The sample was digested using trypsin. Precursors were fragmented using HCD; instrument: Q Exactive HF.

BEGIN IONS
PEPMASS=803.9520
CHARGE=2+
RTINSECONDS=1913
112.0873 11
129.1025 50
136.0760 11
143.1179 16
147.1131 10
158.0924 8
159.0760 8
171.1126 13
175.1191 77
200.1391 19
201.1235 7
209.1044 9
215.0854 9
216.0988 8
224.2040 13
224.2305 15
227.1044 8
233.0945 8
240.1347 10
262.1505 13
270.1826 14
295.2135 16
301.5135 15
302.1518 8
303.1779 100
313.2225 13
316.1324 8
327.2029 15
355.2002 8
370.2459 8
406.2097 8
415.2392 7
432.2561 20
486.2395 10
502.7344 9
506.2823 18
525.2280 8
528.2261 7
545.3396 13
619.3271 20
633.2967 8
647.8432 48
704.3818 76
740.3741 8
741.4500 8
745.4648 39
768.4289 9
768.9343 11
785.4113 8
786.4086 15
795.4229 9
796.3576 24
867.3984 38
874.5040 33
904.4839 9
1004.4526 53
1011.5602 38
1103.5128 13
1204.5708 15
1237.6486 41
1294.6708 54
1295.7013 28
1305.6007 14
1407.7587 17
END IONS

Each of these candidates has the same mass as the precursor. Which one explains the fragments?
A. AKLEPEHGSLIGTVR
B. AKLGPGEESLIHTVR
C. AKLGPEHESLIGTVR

C, peptide AKLGPEHESLIGTVR. In terms of matched b and y ions, the counts are 11 for A, 11 for B and 17 for C.

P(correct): 0.99
Fragment ions:
- immonium R-NH3, 112.0873
- int. LG-CO, 143.1179
- y1-NH3, 158.0924
- int. GT, 159.0760
- int. LG, 171.1126
- y1, 175.1191
- b2, 200.1391
- int. SL, 201.1235
- int. PE, 227.1044
- b3-H2O, 295.2135
- b3, 313.2225
- b4, 370.2459
- y4, 432.2561
- y9 2+, 506.2823
- y5, 545.3396
- y11 2+, 619.3271
- y12 2+, 647.8432
- y13 2+, 704.3818
- y7, 745.4648
- y14 2+, 768.4289
- y14 2+ isotope, 768.9343
- y8, 874.5040
- y9, 1011.5602
- y11, 1237.6486
- y12, 1294.6708
- y13, 1407.7587